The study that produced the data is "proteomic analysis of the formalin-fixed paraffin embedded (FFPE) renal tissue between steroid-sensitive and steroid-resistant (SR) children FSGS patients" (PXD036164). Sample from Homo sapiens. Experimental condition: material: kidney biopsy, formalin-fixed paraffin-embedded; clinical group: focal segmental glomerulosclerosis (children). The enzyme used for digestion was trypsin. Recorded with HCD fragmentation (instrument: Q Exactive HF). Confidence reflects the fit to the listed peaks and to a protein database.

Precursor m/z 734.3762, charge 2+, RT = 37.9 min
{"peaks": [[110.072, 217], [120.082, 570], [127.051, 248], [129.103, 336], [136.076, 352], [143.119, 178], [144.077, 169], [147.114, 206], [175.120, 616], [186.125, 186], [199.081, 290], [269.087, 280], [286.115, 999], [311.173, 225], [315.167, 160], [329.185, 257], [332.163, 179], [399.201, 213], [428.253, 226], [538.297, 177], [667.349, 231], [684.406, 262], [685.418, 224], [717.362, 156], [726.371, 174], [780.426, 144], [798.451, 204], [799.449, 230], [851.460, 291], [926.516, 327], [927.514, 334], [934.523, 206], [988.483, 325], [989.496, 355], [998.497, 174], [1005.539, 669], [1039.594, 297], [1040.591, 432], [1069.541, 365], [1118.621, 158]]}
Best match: [Carbamidomethyl]-NNIAM[Oxidation]ALEVTYR
Estimated confidence: likely
Close rivals: -
Precursor neutral mass: 1466.738 Da
Peak assignments:
136.08 imm Y
144.08 a1+
175.12 y1+
269.09 b2-NH3+
286.12 b2+
332.16 IAM[Oxidation] internal
399.20 b3+
538.30 y4+
667.35 y5+
780.43 y6+
851.46 y7+
998.50 y8+
1005.54 y9-CH4SO+
1069.54 y9+
1118.62 y10-CH4SO+